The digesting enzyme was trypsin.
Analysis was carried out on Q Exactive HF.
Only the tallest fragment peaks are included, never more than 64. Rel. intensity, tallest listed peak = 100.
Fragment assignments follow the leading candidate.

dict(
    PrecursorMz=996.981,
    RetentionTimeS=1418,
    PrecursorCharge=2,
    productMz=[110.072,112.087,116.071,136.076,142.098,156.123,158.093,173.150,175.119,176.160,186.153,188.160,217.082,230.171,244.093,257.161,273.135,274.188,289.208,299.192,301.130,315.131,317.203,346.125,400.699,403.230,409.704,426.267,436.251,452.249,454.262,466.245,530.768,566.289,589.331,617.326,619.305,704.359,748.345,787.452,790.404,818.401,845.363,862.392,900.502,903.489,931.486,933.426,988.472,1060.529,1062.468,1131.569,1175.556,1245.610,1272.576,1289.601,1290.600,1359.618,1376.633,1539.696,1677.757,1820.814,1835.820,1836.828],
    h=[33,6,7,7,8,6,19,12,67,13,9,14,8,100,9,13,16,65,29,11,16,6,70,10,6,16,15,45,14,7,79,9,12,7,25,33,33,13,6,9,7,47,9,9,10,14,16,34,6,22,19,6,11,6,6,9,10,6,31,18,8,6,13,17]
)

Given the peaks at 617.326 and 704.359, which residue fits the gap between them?
Gap 87.033: serine (S), residue mass 87.032.

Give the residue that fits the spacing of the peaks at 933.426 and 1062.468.
The residue mass of glutamate (E) is 129.043, which matches the gap of 129.042.

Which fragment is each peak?
175.119 → y1
274.188 → y2
403.230 → y3
619.305 → y5
748.345 → y6
862.392 → y7
933.426 → y8
1062.468 → y9
1175.556 → y10
1289.601 → y11
1376.633 → y12
1539.696 → y13
317.203 → b1
454.262 → b2
617.326 → b3
704.359 → b4
818.401 → b5
931.486 → b6
1060.529 → b7
530.768 → b7²⁺
1131.569 → b8
566.289 → b8²⁺
1245.610 → b9
158.093 → y1-NH3
257.161 → y2-NH3
845.363 → y7-NH3
1272.576 → y11-NH3
436.251 → b2-H2O
289.208 → a1
426.267 → a2
589.331 → a3
790.404 → a5
903.489 → a6
988.472 → precursor-NH3²⁺
217.082 → int(ES)
244.093 → int(NE)
273.135 → int(HY-CO)
301.130 → int(HY)
315.131 → int(EAN)
346.125 → int(ESE)
110.072 → imm(H)
112.087 → imm(R-NH3)
136.076 → imm(Y)
230.171 → intact tag
1290.600 → y11+i

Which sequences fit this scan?
(+229.16)-SHYSNIEANESEEVR (confident)

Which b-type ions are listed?
b1, b2, b3, b4, b5, b6, b7, b8 and b9.

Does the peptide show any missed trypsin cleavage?
None present.

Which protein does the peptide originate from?
Calpain small subunit 1 (Capns1, O88456), residues 85 to 99.

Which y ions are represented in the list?
y1, y2, y3, y5, y6, y7, y8, y9, y10, y11, y12 and y13.